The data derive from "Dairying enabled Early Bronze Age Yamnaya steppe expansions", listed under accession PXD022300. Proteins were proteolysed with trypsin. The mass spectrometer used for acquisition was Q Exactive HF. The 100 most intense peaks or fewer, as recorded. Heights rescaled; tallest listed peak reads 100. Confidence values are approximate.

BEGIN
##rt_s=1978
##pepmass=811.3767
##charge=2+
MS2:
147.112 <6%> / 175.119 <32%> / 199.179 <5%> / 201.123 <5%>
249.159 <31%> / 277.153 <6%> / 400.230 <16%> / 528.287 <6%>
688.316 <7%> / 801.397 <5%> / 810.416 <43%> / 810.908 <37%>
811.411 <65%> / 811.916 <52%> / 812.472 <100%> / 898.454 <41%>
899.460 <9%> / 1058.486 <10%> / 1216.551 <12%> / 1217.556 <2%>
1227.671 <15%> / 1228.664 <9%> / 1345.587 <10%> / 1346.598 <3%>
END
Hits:
1. YIEGTC[+57.0215]PIC[+57.0215]GAPGAR, probability 99%
Calculated mass: 1620.7388 Da
Error: -0.0 ppm
Intensity explained: 36%
Order not fixed by the main ion series: Y1-I2, G4-T5, G10-A11, P12-A14
Matched peaks: [(175.119, "y1 +R"), (400.230, "y4 +PGA"), (528.287, "y6 +GA"), (688.316, "y7 +C[+57.0215]"), (801.397, "y8 +I"), (898.454, "y9 +P"), (1058.486, "y10 +C[+57.0215]"), (1216.551, "y12 +GT"), (1345.587, "y13 +E"), (277.153, "b2 +YI"), (249.159, "a2"), (899.460, "y9 M+1"), (1217.556, "y12 M+1"), (1346.598, "y13 M+1")]